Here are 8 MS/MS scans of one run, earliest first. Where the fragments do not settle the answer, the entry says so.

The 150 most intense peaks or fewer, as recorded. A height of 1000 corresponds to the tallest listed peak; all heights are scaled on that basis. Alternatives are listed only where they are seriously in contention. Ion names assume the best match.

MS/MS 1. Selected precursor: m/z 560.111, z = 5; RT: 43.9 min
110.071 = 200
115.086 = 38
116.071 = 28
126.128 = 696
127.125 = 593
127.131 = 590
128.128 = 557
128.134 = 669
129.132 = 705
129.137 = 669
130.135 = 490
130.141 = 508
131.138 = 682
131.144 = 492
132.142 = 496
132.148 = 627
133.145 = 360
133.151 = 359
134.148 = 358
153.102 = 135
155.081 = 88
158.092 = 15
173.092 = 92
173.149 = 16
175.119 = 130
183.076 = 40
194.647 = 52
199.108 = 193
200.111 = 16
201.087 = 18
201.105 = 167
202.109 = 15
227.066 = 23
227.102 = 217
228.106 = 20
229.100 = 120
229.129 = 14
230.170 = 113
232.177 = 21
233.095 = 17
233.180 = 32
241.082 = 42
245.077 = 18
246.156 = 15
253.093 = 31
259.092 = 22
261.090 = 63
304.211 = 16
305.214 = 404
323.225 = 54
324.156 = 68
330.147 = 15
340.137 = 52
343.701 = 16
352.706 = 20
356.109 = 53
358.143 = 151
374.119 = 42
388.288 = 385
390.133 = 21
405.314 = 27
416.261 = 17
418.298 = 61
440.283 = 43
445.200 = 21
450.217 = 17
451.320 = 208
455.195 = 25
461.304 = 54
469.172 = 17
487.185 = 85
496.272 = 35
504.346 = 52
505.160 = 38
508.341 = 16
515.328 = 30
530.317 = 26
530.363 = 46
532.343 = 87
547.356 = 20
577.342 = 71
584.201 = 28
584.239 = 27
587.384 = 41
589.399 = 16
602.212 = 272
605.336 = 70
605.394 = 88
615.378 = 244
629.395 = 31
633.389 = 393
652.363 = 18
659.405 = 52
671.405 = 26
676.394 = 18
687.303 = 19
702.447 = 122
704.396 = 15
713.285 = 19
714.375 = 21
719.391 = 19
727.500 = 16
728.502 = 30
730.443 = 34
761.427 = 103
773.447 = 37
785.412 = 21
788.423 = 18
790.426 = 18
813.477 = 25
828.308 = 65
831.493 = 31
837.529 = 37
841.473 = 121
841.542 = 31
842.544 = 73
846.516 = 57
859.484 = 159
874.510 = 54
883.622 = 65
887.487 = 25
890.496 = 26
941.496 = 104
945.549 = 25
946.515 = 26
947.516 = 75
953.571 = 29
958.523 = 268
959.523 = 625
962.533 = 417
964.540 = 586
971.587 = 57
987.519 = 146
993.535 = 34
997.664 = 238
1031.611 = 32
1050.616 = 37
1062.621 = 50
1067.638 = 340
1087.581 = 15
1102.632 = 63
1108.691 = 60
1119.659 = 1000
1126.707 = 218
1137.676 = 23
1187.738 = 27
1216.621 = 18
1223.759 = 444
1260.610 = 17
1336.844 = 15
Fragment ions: 126.128 [tag reporter] | 127.125 [tag reporter] | 127.131 [tag reporter] | 128.128 [tag reporter] | 128.134 [tag reporter] | 129.132 [tag reporter] | 129.137 [tag reporter] | 130.135 [tag reporter] | 130.141 [tag reporter] | 131.138 [tag reporter] | 131.144 [tag reporter] | 132.142 [tag reporter] | 132.148 [tag reporter] | 133.145 [tag reporter] | 133.151 [tag reporter] | 134.148 [tag reporter] | 173.092 [a2] | 183.076 [b2-H2O] | 201.087 [b2] | 305.214 [tag ion] | 324.156 [internal PEP] | 356.109 [internal EED-H2O] | 358.143 [internal EPM] | 374.119 [internal EED] | 390.133 [internal MEE] | 451.320 [y1] | 455.195 [internal PEPM] | 487.185 [internal EPME] | 505.160 [internal MEED] | 584.239 [internal PEPME] | 602.212 [internal PMEED] | 605.394 [a3] | 615.378 [b3-H2O] | 633.389 [b3] | 659.405 [internal K[+304.2071]PE] | 676.394 [internal ENK[+304.2071]] | 702.447 [a4] | 713.285 [internal PEPMEE] | 730.443 [b4] | 773.447 [internal PENK[+304.2071]] | 831.493 [a5] | 841.473 [b5-H2O] | 859.484 [b5] | 883.622 [y2] | 997.664 [y3] | 1087.581 [b7] | 1108.691 [y4-H2O] | 1126.707 [y4] | 1216.621 [b8] | 1223.759 [y5] | 1336.844 [y6]
Rank 1: EAK[+304.2071]PEPMEEDLPENK[+304.2071]K[+304.2071] (high)
Theoretical neutral mass: 2795.5197 Da | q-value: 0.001 | From protein: Stress-induced-phosphoprotein 1 (Stip1, O35814) | Stretches of unproven order: E1-A2, P6-M7, E9-D10

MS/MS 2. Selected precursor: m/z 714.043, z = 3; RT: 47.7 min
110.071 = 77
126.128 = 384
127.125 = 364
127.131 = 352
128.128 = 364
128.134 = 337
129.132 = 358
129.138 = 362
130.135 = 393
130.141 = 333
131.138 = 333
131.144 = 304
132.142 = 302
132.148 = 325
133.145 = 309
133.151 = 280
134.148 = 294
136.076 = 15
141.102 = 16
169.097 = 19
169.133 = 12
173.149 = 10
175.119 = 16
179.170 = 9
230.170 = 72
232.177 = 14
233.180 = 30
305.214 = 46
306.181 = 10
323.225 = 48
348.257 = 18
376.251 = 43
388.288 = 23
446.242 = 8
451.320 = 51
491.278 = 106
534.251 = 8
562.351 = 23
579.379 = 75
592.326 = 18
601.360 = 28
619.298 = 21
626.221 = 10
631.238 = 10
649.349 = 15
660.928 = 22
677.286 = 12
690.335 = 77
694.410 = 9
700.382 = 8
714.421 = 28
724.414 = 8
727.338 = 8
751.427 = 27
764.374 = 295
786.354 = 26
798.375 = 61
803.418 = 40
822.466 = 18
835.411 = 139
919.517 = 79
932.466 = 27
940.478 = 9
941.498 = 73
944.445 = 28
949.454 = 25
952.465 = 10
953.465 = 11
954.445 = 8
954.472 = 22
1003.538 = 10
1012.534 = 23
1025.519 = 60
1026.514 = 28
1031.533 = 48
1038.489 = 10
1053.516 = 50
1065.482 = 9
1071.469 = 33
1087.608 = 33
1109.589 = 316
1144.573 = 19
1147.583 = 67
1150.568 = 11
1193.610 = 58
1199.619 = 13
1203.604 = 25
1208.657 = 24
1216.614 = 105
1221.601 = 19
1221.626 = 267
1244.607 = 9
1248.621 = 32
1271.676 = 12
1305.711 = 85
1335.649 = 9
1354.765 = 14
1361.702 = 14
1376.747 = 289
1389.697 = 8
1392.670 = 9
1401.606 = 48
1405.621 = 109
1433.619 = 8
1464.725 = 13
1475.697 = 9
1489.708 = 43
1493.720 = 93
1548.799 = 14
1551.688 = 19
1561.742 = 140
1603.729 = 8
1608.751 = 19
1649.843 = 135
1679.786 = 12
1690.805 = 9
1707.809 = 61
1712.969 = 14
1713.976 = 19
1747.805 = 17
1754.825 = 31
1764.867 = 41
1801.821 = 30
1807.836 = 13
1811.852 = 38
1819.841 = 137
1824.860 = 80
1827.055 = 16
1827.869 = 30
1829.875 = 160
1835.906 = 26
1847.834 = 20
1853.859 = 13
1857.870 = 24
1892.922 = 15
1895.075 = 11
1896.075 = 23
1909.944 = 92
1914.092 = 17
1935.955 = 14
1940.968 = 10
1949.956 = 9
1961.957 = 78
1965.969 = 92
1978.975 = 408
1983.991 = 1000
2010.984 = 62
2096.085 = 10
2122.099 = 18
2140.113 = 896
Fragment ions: -
Rank 1: unassigned

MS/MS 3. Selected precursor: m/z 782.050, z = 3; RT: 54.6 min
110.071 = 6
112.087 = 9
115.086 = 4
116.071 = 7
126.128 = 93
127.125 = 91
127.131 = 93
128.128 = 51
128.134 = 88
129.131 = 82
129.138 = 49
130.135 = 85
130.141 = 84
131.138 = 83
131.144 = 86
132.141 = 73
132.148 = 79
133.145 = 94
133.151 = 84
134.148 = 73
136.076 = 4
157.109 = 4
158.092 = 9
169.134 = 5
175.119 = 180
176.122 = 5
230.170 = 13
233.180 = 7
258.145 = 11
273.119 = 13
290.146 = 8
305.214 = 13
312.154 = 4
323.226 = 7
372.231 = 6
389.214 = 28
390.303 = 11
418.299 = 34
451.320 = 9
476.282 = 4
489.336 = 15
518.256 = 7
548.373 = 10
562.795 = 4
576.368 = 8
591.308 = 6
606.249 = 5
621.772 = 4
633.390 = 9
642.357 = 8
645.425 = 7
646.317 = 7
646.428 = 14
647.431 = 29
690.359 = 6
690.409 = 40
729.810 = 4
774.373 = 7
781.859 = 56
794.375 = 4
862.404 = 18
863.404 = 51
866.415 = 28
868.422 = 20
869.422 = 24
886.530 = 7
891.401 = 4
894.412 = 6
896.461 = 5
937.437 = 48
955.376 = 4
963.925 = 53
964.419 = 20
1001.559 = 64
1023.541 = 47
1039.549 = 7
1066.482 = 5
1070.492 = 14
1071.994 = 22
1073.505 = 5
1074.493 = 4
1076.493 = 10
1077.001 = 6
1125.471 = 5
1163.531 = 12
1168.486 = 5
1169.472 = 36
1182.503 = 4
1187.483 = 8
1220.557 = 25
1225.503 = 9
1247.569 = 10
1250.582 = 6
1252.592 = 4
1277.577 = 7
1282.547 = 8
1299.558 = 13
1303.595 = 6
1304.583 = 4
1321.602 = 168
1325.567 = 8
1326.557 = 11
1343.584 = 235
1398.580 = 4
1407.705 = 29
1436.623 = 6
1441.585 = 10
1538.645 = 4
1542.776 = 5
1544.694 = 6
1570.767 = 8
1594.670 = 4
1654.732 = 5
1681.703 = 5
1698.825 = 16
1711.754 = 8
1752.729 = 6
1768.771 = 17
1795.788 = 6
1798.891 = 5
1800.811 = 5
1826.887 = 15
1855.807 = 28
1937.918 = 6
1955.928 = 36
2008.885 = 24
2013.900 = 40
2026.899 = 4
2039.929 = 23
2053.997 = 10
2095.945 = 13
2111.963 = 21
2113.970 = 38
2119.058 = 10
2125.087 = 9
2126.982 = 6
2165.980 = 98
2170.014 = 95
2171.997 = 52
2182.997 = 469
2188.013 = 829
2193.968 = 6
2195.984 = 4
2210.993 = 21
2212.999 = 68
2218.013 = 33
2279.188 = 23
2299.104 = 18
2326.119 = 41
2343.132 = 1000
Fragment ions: 112.087 [imm R-NH3] | 126.128 [tag reporter] | 127.125 [tag reporter] | 127.131 [tag reporter] | 128.128 [tag reporter] | 128.134 [tag reporter] | 129.131 [tag reporter] | 129.138 [tag reporter] | 130.135 [tag reporter] | 130.141 [tag reporter] | 131.138 [tag reporter] | 131.144 [tag reporter] | 132.141 [tag reporter] | 132.148 [tag reporter] | 133.145 [tag reporter] | 133.151 [tag reporter] | 134.148 [tag reporter] | 136.076 [imm Y] | 157.109 [y1-H2O] | 158.092 [y1-NH3] | 175.119 [y1] | 176.122 [y1 isotope] | 273.119 [y2-NH3] | 290.146 [y2] | 305.214 [tag ion] | 389.214 [y3] | 390.303 [a1] | 418.299 [b1] | 489.336 [b2] | 518.256 [y4] | 548.373 [a3] | 576.368 [b3] | 633.390 [b4] | 646.317 [y5] | 690.409 [b5] | 729.810 [y12++] | 774.373 [y6] | 886.530 [b7] | 937.437 [y7] | 963.925 [y18++] | 964.419 [y18++ isotope] | 1023.541 [b8] | 1066.482 [y8] | 1163.531 [y9] | 1220.557 [y10] | 1303.595 [y11-H2O] | 1304.583 [y11-NH3] | 1321.602 [y11] | 1407.705 [b12] | 1441.585 [y12-NH3] | 1542.776 [a13] | 1570.767 [b13] | 1654.732 [y14] | 1698.825 [b14] | 1711.754 [y15] | 1768.771 [y16] | 1798.891 [a15] | 1826.887 [b15] | 1855.807 [y17] | 1937.918 [b16-H2O] | 1955.928 [b16] | 2170.014 [b18]
Rank 1: [+304.2071]-LASGGPVDTGPEYQQEVDR with a sodium ion in place of a proton (+21.982 Da); the site is not settled (fairly high)
From protein: ATP synthase peripheral stalk subunit F6, mitochondrial (Atp5pf, P21571)

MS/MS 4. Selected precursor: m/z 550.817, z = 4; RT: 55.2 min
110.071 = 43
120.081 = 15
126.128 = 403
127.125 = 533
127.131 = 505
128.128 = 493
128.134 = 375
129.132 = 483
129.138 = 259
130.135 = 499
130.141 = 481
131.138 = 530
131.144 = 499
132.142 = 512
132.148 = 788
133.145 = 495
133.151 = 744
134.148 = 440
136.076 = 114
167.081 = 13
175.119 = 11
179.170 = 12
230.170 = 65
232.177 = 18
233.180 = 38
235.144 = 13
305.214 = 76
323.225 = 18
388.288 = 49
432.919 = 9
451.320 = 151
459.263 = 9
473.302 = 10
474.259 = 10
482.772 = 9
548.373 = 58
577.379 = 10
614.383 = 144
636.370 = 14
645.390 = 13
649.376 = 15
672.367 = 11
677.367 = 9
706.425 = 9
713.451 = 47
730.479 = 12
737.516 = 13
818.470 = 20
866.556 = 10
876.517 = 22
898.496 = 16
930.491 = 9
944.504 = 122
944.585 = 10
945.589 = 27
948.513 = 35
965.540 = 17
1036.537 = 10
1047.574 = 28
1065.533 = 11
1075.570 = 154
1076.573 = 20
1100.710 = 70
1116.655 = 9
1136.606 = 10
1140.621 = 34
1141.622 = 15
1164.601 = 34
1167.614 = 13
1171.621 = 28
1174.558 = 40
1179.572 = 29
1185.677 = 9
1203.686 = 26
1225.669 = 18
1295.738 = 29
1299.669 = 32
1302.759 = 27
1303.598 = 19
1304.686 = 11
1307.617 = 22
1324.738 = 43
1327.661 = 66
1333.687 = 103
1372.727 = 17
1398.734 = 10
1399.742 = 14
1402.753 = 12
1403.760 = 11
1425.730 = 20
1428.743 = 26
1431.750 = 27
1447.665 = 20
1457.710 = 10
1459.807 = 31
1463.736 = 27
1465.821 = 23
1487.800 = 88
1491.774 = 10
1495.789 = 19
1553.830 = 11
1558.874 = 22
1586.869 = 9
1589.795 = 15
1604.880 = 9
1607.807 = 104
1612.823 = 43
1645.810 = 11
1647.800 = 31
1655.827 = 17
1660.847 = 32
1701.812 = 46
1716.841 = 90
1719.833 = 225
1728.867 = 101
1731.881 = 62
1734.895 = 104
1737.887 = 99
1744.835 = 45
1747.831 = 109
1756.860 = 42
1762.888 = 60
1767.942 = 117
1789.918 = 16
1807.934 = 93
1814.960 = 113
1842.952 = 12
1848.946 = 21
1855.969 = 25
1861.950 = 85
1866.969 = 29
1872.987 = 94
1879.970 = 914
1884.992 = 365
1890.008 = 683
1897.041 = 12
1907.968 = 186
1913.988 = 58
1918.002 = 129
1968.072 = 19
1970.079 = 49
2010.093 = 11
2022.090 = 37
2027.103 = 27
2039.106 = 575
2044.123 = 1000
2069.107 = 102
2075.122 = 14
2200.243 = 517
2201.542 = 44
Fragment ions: 126.128 [tag reporter] | 127.125 [tag reporter] | 127.131 [tag reporter] | 128.128 [tag reporter] | 128.134 [tag reporter] | 129.132 [tag reporter] | 129.138 [tag reporter] | 130.135 [tag reporter] | 130.141 [tag reporter] | 131.138 [tag reporter] | 131.144 [tag reporter] | 132.142 [tag reporter] | 132.148 [tag reporter] | 133.145 [tag reporter] | 133.151 [tag reporter] | 134.148 [tag reporter] | 136.076 [imm Y] | 305.214 [tag ion] | 451.320 [y1] | 614.383 [y2] | 713.451 [y3] | 737.516 [b1] | 876.517 [y4] | 1225.669 [b5] | 1324.738 [b6] | 1459.807 [a7] | 1463.736 [y9] | 1487.800 [b7] | 1558.874 [a8] | 1586.869 [b8] | 2200.243 [parent]
Rank 1: [+304.2071]-K[+304.2071]ESYSVYVYK[+304.2071] with a sodium ion in place of a proton (+21.982 Da); the site is not settled (low)

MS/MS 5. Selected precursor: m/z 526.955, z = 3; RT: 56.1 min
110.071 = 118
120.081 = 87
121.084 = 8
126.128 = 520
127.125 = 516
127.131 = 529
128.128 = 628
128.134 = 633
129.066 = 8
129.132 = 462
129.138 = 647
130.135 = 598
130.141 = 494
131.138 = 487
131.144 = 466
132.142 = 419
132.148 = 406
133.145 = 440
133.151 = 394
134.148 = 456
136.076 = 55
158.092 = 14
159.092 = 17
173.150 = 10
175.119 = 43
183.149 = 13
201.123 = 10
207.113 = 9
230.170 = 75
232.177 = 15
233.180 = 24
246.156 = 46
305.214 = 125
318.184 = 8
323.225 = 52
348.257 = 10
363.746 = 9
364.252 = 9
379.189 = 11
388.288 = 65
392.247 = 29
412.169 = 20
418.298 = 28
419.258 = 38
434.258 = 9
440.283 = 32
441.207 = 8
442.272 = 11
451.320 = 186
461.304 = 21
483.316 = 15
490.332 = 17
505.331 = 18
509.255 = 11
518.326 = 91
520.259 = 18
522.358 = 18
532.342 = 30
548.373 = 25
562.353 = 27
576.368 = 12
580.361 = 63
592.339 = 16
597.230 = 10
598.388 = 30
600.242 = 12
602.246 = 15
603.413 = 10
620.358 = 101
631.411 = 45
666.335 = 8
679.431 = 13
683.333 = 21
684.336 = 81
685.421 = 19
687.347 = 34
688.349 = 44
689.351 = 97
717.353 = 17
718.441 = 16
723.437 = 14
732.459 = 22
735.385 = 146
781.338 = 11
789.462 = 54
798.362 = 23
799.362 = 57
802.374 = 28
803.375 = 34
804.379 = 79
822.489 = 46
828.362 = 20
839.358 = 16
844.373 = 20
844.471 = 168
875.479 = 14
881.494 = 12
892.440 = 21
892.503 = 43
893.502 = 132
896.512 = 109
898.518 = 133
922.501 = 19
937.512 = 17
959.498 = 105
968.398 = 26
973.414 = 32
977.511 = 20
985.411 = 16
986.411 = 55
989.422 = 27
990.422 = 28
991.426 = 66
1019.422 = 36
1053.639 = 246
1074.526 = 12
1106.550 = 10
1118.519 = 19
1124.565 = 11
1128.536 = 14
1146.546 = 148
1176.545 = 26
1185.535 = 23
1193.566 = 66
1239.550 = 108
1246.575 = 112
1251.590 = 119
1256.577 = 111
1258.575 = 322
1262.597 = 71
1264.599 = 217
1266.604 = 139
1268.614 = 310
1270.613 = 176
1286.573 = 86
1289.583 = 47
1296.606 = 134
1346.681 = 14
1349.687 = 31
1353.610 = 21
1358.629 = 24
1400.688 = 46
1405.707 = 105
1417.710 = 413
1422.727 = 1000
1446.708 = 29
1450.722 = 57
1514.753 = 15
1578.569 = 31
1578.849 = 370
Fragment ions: 126.128 [tag reporter] | 127.125 [tag reporter] | 127.131 [tag reporter] | 128.128 [tag reporter] | 128.134 [tag reporter] | 129.132 [tag reporter] | 129.138 [tag reporter] | 130.135 [tag reporter] | 130.141 [tag reporter] | 131.138 [tag reporter] | 131.144 [tag reporter] | 132.142 [tag reporter] | 132.148 [tag reporter] | 133.145 [tag reporter] | 133.151 [tag reporter] | 134.148 [tag reporter] | 305.214 [tag ion] | 364.252 [a1] | 392.247 [b1] | 451.320 [y1] | 505.331 [b2] | 620.358 [b3] | 735.385 [b4] | 844.471 [y4] | 959.498 [y5] | 977.511 [b6] | 1074.526 [y6] | 1128.536 [b7] | 1578.849 [parent]
Rank 1: [+304.2071]-SIDDLEEK[+304.2071] + a sodium ion in place of a proton (+21.982 Da) (site open) (low)

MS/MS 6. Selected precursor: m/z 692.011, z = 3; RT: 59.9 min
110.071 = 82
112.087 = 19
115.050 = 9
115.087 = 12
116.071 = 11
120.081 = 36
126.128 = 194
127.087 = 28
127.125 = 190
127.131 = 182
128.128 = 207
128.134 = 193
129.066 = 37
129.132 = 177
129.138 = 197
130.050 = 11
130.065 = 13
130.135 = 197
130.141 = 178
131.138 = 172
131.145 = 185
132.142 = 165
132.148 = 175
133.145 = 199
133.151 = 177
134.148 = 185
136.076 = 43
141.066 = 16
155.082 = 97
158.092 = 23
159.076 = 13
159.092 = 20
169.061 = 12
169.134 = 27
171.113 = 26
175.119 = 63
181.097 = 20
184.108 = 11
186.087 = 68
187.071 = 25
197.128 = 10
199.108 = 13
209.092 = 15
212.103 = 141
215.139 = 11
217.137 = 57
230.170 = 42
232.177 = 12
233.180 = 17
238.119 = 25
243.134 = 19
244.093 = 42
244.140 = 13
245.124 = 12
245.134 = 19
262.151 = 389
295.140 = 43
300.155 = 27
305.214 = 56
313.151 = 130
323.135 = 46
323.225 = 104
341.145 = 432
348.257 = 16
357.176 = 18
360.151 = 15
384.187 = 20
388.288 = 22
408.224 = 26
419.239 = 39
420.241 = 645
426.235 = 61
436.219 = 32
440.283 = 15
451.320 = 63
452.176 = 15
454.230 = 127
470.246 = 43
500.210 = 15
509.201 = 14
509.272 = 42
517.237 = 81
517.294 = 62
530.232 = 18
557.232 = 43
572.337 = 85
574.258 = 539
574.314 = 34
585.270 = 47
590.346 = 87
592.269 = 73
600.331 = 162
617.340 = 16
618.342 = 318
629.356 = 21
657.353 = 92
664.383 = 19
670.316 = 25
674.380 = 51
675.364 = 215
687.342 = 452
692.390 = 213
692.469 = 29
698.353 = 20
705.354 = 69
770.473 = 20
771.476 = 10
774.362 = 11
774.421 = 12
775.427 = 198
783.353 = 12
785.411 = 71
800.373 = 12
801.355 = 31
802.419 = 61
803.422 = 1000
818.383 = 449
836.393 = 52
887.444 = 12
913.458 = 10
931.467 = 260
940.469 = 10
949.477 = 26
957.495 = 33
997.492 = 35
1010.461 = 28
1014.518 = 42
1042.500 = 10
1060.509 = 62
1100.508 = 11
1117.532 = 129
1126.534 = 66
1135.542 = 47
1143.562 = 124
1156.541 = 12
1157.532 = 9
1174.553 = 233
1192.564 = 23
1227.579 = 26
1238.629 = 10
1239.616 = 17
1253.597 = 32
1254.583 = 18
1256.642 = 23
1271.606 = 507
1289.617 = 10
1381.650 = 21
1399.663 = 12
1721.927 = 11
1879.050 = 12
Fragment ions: -
Rank 1: no confident match

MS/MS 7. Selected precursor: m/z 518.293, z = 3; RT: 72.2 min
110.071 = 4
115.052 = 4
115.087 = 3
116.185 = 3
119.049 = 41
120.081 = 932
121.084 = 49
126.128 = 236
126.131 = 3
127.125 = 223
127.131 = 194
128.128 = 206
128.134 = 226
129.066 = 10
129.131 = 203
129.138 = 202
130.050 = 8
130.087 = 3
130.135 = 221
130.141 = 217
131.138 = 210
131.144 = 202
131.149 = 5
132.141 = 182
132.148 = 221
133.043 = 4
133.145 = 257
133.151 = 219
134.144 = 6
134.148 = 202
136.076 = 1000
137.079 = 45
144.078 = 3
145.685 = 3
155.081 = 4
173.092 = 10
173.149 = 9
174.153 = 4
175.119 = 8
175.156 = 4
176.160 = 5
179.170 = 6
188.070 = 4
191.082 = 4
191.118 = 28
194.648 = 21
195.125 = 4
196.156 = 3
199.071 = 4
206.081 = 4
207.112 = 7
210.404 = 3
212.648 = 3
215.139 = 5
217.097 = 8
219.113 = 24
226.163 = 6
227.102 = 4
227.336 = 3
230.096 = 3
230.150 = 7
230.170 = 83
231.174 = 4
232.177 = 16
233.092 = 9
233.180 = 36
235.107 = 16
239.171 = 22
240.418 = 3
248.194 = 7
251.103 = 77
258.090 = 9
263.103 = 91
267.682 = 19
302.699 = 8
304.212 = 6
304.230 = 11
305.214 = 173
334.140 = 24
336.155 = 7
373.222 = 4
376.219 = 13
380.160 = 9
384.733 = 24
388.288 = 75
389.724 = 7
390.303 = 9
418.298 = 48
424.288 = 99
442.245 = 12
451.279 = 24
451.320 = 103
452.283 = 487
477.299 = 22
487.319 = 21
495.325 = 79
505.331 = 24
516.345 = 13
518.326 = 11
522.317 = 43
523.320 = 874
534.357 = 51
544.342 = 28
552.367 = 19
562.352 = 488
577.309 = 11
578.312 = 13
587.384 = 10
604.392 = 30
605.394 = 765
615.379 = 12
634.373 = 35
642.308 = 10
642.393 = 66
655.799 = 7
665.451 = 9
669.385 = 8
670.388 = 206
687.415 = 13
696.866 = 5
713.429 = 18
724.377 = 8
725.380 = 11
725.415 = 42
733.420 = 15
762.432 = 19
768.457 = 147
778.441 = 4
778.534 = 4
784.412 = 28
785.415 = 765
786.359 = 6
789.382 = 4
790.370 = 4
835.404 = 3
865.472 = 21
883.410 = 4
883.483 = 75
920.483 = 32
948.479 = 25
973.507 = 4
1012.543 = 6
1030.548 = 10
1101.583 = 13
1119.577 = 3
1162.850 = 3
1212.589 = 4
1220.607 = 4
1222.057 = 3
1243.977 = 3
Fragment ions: 120.081 [imm F] | 121.084 [imm F isotope] | 126.128 [tag reporter] | 126.131 [tag reporter] | 127.125 [tag reporter] | 127.131 [tag reporter] | 128.128 [tag reporter] | 128.134 [tag reporter] | 129.131 [tag reporter] | 129.138 [tag reporter] | 130.135 [tag reporter] | 130.141 [tag reporter] | 131.138 [tag reporter] | 131.144 [tag reporter] | 131.149 [tag reporter] | 132.141 [tag reporter] | 132.148 [tag reporter] | 133.145 [tag reporter] | 133.151 [tag reporter] | 134.144 [tag reporter] | 134.148 [tag reporter] | 136.076 [imm Y] | 137.079 [imm Y isotope] | 155.081 [internal AT[-18.0106]] | 191.118 [internal AF-CO] | 207.112 [internal YA-CO] | 219.113 [internal AF] | 226.163 [y1++] | 235.107 [internal YA] | 263.103 [internal FD] | 267.682 [y2++] | 305.214 [tag ion] | 334.140 [internal AFD] | 376.219 [y4-NH3++] | 384.733 [y4++] | 424.288 [a1] | 442.245 [y5++] | 451.320 [y1] | 452.283 [b1] | 495.325 [a2] | 516.345 [y2-H2O] | 523.320 [b2] | 534.357 [y2] | 587.384 [y3-H2O] | 605.394 [y3] | 642.393 [a3] | 670.388 [b3] | 768.457 [y4] | 785.415 [b4] | 865.472 [y5-H2O] | 883.483 [y5] | 920.483 [a5] | 948.479 [b5] | 1012.543 [y6-H2O] | 1030.548 [y6] | 1101.583 [y7]
Rank 1: [+304.2071]-FAFDYAT[-18.0106]K[+304.2071] (fairly high)
Theoretical neutral mass: 1551.8583 Da | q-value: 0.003 | From protein: Isocitrate dehydrogenase [NAD] subunit beta, mitochondrial (Idh3B, Q68FX0) | Stretches of unproven order: none

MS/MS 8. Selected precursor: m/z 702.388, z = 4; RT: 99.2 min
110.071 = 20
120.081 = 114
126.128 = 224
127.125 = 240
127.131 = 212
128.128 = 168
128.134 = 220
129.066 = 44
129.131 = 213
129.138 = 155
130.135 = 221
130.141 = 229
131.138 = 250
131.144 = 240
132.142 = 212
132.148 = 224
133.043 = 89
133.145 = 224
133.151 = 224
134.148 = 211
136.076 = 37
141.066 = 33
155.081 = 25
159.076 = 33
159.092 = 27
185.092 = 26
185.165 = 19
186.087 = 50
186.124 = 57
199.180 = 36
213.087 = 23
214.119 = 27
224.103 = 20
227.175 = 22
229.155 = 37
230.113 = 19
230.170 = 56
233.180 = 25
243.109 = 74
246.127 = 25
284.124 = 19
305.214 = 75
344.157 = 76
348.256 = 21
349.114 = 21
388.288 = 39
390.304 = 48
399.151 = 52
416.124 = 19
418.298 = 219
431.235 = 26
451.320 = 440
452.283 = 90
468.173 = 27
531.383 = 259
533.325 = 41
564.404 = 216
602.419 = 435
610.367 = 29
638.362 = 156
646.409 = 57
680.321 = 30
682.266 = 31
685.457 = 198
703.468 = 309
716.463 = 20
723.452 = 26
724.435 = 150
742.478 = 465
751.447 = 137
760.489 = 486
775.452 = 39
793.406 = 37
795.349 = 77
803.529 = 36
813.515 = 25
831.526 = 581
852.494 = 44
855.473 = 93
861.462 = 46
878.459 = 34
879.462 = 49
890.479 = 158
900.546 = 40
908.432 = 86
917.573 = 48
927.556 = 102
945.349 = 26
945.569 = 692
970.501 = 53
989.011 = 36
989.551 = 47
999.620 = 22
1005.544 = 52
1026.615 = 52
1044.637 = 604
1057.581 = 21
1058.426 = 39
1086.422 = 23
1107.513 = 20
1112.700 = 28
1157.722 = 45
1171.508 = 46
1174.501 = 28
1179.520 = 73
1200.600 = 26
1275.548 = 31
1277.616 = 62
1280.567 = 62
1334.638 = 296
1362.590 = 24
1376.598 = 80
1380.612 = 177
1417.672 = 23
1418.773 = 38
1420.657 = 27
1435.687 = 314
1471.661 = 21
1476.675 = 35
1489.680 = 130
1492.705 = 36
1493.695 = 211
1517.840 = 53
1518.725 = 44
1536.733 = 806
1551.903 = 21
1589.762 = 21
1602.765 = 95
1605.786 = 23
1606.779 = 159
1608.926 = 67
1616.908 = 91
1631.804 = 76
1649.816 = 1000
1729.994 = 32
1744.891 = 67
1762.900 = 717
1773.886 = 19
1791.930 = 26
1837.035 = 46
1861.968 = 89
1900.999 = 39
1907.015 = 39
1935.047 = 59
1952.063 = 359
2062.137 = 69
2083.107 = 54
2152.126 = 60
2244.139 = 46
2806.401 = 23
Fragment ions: 126.128 [tag reporter] | 127.125 [tag reporter] | 127.131 [tag reporter] | 128.128 [tag reporter] | 128.134 [tag reporter] | 129.066 [internal GA] | 129.131 [tag reporter] | 129.138 [tag reporter] | 130.135 [tag reporter] | 130.141 [tag reporter] | 131.138 [tag reporter] | 131.144 [tag reporter] | 132.142 [tag reporter] | 132.148 [tag reporter] | 133.043 [imm C(cam)] | 133.145 [tag reporter] | 133.151 [tag reporter] | 134.148 [tag reporter] | 141.066 [internal TG-H2O] | 159.076 [internal TG] | 186.087 [internal AN] | 186.124 [internal NV-CO] | 199.180 [internal IL-CO] | 214.119 [internal NV] | 227.175 [internal IL] | 230.113 [internal ATG] | 243.109 [internal GAN] | 305.214 [tag ion] | 344.157 [internal TGAN] | 390.304 [a1] | 418.298 [b1] | 451.320 [y1] | 531.383 [b2] | 564.404 [y2] | 602.419 [b3] | 685.457 [b4-H2O] | 724.435 [y3] | 742.478 [b5-H2O] | 760.489 [b5] | 803.529 [a6] | 813.515 [b6-H2O] | 831.526 [b6] | 855.473 [y4] | 917.573 [a7] | 927.556 [b7-H2O] | 945.569 [b7] | 970.501 [y5] | 1044.637 [b8] | 1107.513 [y6] | 1157.722 [b9] | 1277.616 [y8] | 1334.638 [y9] | 1417.672 [y10-H2O] | 1435.687 [y10] | 1518.725 [y11-H2O] | 1536.733 [y11] | 1631.804 [y12-H2O] | 1649.816 [y12] | 1744.891 [y13-H2O] | 1762.900 [y13] | 1837.035 [b16] | 1861.968 [y14] | 1935.047 [b17-NH3] | 1952.063 [b17] | 2083.107 [b18]
Rank 1: [+304.2071]-ILATGANVILTTGGIDDMC[+57.0215]LK[+304.2071] + a sodium ion in place of a proton (+21.982 Da) (site open) (fairly high)
From protein: T-complex protein 1 subunit alpha (Tcp1, P28480)

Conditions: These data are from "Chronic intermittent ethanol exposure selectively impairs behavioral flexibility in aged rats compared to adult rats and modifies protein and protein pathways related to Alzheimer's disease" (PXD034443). The sample was obtained from Rattus norvegicus. The sample: material: hippocampus; time: young adult (8 weeks old at start); tmt mix: ethanol gavage and water gavage rats; fraction: 14. Peptides were generated by digestion with trypsin. Acquisition was done on Q Exactive HF.